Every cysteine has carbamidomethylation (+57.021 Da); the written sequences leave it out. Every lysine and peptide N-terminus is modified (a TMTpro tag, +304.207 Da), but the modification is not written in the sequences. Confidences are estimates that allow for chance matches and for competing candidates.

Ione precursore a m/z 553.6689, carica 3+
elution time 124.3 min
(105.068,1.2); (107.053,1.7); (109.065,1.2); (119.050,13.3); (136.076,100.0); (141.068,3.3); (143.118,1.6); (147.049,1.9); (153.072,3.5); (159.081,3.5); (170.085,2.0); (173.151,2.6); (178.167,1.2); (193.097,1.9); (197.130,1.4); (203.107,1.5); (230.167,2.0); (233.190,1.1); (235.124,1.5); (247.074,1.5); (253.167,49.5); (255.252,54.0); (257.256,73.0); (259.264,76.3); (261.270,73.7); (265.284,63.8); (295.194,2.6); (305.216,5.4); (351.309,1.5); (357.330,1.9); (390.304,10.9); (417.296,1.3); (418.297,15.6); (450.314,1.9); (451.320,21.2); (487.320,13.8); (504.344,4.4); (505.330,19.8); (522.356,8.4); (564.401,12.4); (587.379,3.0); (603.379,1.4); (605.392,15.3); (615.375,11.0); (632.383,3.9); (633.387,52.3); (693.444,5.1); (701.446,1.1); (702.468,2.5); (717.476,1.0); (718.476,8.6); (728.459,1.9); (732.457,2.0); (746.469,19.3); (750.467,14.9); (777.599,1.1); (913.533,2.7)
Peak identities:
451.320: y1
564.401: y2
693.444: y3
750.467: y4
913.533: y5
418.297: b1
505.330: b2
633.387: b3
746.469: b4
732.457: y4-H2O
487.320: b2-H2O
615.375: b3-H2O
728.459: b4-H2O
390.304: a1
605.392: a3
718.476: a4
136.076: immonium Y
305.216: whole tag
Top hit: ISQLYGELK [firm, 99%]
Mods: only the fixed ones
Formula: C64[13C]14H129N13[15N]4O21
Monoisotopic mass: 1657.9900 Da
Error: -3.1 ppm
Precursor neutral mass: 1657.985 Da

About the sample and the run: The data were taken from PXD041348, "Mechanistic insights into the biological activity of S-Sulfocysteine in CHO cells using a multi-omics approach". Origin (species): Cricetulus griseus. Enzymatic digestion was performed using trypsin. Data acquired on timsTOF Pro.